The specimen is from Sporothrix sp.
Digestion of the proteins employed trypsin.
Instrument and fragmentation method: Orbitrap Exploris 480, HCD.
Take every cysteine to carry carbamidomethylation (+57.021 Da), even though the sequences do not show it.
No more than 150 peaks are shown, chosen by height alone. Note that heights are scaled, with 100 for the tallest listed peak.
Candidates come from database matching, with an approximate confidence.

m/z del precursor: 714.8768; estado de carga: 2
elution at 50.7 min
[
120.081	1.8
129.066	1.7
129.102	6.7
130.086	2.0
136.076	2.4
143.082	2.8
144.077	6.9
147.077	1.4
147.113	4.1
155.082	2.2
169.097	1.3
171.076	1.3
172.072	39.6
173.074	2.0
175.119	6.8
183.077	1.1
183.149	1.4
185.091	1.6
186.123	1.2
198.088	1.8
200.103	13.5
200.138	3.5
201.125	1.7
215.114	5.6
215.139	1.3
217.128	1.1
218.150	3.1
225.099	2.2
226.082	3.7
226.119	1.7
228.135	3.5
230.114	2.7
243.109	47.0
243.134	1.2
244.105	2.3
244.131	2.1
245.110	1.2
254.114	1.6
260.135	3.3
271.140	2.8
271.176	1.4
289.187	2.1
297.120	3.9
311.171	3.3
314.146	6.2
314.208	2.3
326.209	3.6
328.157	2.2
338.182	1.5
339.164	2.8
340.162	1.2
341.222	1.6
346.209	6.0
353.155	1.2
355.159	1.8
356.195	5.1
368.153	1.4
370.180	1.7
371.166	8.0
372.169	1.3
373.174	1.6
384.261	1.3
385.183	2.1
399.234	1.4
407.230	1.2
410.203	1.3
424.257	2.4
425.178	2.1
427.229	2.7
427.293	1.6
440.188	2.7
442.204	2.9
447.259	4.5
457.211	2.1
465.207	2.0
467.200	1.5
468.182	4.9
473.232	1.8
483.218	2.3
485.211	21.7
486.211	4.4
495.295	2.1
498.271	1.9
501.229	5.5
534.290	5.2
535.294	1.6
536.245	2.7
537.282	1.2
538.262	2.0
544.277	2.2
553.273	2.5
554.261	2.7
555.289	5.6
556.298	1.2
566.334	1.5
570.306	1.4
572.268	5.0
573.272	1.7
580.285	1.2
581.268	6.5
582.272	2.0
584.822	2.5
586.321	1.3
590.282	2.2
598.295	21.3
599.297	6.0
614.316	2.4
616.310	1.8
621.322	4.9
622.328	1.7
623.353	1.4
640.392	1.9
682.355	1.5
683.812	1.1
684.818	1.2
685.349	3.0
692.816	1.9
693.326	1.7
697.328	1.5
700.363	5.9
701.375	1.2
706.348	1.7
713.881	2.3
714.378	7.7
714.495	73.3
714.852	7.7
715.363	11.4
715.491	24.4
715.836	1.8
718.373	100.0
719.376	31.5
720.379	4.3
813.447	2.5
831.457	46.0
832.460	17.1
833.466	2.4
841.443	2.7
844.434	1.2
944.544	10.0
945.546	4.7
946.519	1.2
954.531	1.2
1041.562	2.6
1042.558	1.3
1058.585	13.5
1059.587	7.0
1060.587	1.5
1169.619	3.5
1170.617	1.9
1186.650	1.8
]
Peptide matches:
1) (+43.01)-GAAQNIIPSSTGAAK	fairly high
PTMs: carbamylation on the N-terminus; Molecular formula: C59H101N19O22; Calculated monoisotopic mass: 1427.7369 Da; Precursor mass error: +1.5 ppm; Matched intensity: 65%; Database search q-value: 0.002
Peak identities: 147.11 -> y1 | 218.15 -> y2 | 289.19 -> y3 | 346.21 -> y4 | 447.26 -> y5 | 534.29 -> y6 | 621.32 -> y7 | 718.37 -> y8 | 831.46 -> y9 | 944.54 -> y10 | 1058.59 -> y11 | 1186.65 -> y12 | 172.07 -> b2 | 243.11 -> b3 | 371.17 -> b4 | 485.21 -> b5 | 598.30 -> b6 | 129.10 -> y1-H2O | 130.09 -> y1-NH3 | 200.14 -> y2-H2O | 201.13 -> y2-NH3 | 271.18 -> y3-H2O | 700.36 -> y8-H2O | 813.45 -> y9-H2O | 407.23 -> y9-H2O++ | 1041.56 -> y11-NH3 | 1169.62 -> y12-NH3 | 584.82 -> y12-H2O++ | 225.10 -> b3-H2O | 353.16 -> b4-H2O | 467.20 -> b5-H2O | 468.18 -> b5-NH3 | 580.29 -> b6-H2O | 581.27 -> b6-NH3 | 144.08 -> a2 | 215.11 -> a3 | 129.07 -> int. GA | 143.08 -> int. AA | 185.09 -> int. PS | 200.10 -> int. AQ | 228.14 -> int. NI | 230.11 -> int. TGA | 271.14 -> int. AAQ | 314.15 -> int. AQN | 356.20 -> int. QNI | 373.17 -> int. PSST | 385.18 -> int. AAQN | 427.23 -> int. AQNI | 501.23 -> int. PSSTGA | 173.07 -> b2 13C | 372.17 -> b4 13C | 486.21 -> b5 13C | 535.29 -> y6 13C | 582.27 -> b6-NH3 13C | 599.30 -> b6 13C | 622.33 -> y7 13C | 719.38 -> y8 13C | 720.38 -> y8 13C2 | 832.46 -> y9 13C | 833.47 -> y9 13C2 | 945.55 -> y10 13C | 1042.56 -> y11-NH3 13C | 1059.59 -> y11 13C | 1060.59 -> y11 13C2 | 1170.62 -> y12-NH3 13C